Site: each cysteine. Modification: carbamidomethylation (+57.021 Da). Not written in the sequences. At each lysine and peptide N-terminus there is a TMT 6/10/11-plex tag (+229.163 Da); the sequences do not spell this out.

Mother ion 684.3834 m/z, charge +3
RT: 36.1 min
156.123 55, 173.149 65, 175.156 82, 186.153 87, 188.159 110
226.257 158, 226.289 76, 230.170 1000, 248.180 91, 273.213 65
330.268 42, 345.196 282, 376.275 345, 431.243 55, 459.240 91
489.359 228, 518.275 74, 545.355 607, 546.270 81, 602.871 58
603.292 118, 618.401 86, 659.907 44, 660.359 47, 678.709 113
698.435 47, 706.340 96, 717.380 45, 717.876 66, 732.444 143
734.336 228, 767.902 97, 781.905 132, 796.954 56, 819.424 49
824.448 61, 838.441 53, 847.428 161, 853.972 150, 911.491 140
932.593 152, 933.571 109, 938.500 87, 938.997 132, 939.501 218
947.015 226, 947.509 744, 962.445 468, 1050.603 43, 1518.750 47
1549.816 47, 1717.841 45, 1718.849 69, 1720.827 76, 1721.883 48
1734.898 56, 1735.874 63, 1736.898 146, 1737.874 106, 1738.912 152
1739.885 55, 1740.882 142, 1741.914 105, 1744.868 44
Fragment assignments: 376.275 y1+; 489.359 y2+; 618.401 y3+; 732.444 y4+; 545.355 y5++; 602.871 y6++; 796.954 y10++; 853.972 y11++; 345.196 b1+; 459.240 b2+; 546.270 b3+; 603.292 b4+; 734.336 b5+; 847.428 b6+; 962.445 b7+; 660.359 b8++; 717.380 b9++; 781.905 b10++; 838.441 b11++; 431.243 a2+; 518.275 a3+; 706.340 a5+; 819.424 a6+; 678.709 prec-NH3+++; 230.170 intact tag; 717.876 b9++ M+1
Sequence: DNSGMIDKNELK - near certain, 99%
PTMs: only the fixed ones
Mass error: -2.6 ppm
Cleavages seen: 11 of 11

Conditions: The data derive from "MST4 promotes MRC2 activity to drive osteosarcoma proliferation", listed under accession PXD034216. Species: Homo sapiens. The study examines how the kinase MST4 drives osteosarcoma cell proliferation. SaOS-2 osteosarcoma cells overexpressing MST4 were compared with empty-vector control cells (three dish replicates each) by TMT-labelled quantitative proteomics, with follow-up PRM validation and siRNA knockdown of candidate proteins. Experimental condition: strain: SaOS-2; material: osteosarcoma cells; tmt mix: MST4 overexpression and empty vector control, three replicates each. The protein sample was treated with trypsin for digestion. Tandem mass spectra were obtained on Orbitrap Fusion by means of HCD fragmentation.